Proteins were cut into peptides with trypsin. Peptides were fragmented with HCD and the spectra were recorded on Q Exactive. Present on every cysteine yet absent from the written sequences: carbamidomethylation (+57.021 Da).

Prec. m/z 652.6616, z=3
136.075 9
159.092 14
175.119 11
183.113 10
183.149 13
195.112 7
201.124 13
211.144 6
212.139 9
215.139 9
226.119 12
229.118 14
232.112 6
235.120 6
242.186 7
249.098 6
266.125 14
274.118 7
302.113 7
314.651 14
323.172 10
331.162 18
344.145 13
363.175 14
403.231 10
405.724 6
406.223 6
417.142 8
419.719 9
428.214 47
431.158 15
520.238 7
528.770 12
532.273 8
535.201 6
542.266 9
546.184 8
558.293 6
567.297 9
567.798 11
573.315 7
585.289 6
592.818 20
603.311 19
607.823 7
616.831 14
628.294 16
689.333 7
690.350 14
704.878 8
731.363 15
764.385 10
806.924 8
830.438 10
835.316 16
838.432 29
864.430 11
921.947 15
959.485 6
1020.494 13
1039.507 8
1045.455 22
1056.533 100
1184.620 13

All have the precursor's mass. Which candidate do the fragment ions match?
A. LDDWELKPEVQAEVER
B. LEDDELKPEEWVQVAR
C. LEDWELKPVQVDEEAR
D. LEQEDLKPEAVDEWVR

Option A, LDDWELKPEVQAEVER.

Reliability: 99%
Annotated peaks:
159.092  imm(W)
175.119  y1
201.124  a2
229.118  b2
242.186  internal LK
274.118  internal DW-CO
302.113  internal DW
344.145  b3
403.231  y3
417.142  internal DDW
428.214  internal EVQA
431.158  internal DWE
528.770  y9²⁺
532.273  y4
546.184  internal DDWE
592.818  y10²⁺
603.311  y5
704.878  y12-H2O²⁺
731.363  y6
806.924  y13²⁺
830.438  y7
864.430  y14²⁺
921.947  y15²⁺
959.485  y8
1039.507  y9-NH3
1056.533  y9
1184.620  y10